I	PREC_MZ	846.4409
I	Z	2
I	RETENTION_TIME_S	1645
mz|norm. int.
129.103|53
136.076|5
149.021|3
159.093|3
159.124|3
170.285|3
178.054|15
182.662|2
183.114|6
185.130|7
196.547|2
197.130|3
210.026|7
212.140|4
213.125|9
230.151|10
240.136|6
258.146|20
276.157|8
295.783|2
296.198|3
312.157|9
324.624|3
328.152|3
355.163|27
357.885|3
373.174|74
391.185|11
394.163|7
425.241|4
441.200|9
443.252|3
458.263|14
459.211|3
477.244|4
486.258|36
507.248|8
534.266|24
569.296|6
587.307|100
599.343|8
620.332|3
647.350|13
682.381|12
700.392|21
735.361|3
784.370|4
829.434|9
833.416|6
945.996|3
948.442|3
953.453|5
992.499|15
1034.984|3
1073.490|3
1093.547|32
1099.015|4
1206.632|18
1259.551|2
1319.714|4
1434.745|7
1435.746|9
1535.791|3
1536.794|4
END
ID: [Carbamidomethyl]-VTDIITYEIPVDEK
Confidence: highly likely, 90%
Explained intensity: 78% | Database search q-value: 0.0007 | Measured neutral mass: 1690.867 Da | Residues whose order the peaks leave open: P10-V11, E13-K14
Annotated peaks:
  129.103 a1+
  136.076 immonium Y
  197.130 internal PV
  230.151 a2+
  240.136 b2-H2O+
  258.146 b2+
  276.157 y2+
  312.157 internal PVD
  355.163 b3-H2O+
  373.174 b3+
  391.185 y3+
  394.163 internal TYE
  425.241 internal IPVD
  441.200 internal PVDE
  443.252 internal TDII
  458.263 a4+
  486.258 b4+
  507.248 internal ITYE
  569.296 y5-H2O+
  587.307 y5+
  599.343 b5+
  682.381 b6-H2O+
  700.392 b6+
  829.434 y7+
  992.499 b8+
  1093.547 y9+
  1206.632 y10+
  1319.714 y11+
  1434.745 y12+
  1435.746 y12+ 13C
  1535.791 y13+
  1536.794 y13+ 13C

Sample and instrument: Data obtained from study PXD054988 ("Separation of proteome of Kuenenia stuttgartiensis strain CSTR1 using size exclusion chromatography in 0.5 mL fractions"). The sample was sourced from Candidatus Kuenenia stuttgartensis. enzyme=trypsin. Data were collected with HCD fragmentation on Orbitrap Fusion.